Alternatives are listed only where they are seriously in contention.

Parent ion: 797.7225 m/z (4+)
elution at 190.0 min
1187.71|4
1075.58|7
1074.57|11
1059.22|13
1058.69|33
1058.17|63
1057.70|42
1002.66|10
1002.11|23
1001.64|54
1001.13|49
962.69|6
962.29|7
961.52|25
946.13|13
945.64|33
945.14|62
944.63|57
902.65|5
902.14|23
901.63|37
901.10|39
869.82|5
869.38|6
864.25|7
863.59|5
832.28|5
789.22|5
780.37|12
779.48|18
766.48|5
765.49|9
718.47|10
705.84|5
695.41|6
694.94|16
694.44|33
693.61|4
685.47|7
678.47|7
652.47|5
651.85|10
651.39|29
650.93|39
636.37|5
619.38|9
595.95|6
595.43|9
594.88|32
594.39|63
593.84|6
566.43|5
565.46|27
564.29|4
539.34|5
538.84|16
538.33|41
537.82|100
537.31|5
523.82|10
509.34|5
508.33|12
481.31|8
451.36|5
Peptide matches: {"(itraq8)-DQAVENILLSPLVVASSLGLVSLGGK(itraq8)": "confident"}
Elemental formula: C129[13C]14H247N35[15N]2O43
Calculated mass: 3186.8689 Da
Backbone bonds with an ion: 12 of 25
Protein: Serpin H1 (Serpinh1, P29457)
Explained peaks:
451.36	y1
481.31	b6(2+)
508.33	y2
509.34	y2 isotope
565.46	y3
566.43	y3 isotope
619.38	b3
678.47	y4
718.47	b4
765.49	y5
766.48	y5 isotope
901.10	y16(2+)
944.63	y17(2+)
961.52	b6
1001.13	y18(2+)
1057.70	y19(2+)
1074.57	b7
1075.58	b7 isotope
1187.71	b8

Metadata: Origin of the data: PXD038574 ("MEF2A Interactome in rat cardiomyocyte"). The specimen is from Rattus norvegicus. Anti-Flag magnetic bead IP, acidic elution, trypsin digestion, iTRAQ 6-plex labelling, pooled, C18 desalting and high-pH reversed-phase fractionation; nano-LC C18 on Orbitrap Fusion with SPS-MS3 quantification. Experimental condition: strain: Sprague Dawley; material: primary neonatal cardiomyocytes; treatment: anti-Flag immunoprecipitation; medium: DMEM/F12 with 10% fetal bovine serum; mixed conditions: 3 Flag-MEF2A transfected and 3 non-transfected control IPs. Protease for the digest: trypsin. The spectra come from Orbitrap Fusion, and fragmentation was by CID. Fragment masses are of low resolution, good to about 0.5 m/z.